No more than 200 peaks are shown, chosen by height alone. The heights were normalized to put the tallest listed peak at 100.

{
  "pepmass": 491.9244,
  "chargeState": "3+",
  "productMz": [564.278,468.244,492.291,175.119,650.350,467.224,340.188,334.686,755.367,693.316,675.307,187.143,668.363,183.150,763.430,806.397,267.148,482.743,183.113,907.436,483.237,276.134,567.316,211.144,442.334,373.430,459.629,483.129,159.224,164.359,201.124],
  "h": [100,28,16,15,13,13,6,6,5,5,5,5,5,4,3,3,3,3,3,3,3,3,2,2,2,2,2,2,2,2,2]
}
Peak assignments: 175.119 -> y1, 467.224 -> y3, 564.278 -> y4, 693.316 -> y5, 806.397 -> y6, 907.436 -> y7, 211.144 -> b2, 340.188 -> b3, 468.244 -> b4, 567.316 -> b5, 668.363 -> b6, 675.307 -> y5-18, 650.350 -> b6-18, 763.430 -> b7-18, 183.150 -> a2, 183.113 -> internal-VT-18, 201.124 -> internal-VT
Call: PLEQVTLEPYER (99%)
Modifications: none; Mass error: +0.2 ppm; Explained intensity: 79%; Bonds covered: 9 of 11; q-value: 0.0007; Organism: Caenorhabditis elegans

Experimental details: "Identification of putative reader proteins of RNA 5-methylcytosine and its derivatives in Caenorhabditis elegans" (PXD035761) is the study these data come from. This one is from Caenorhabditis elegans. Enzymatic digestion was performed using trypsin. These spectra were measured on Q Exactive. Fragment peaks have been charge-reduced to 1+ wherever their charge could be determined.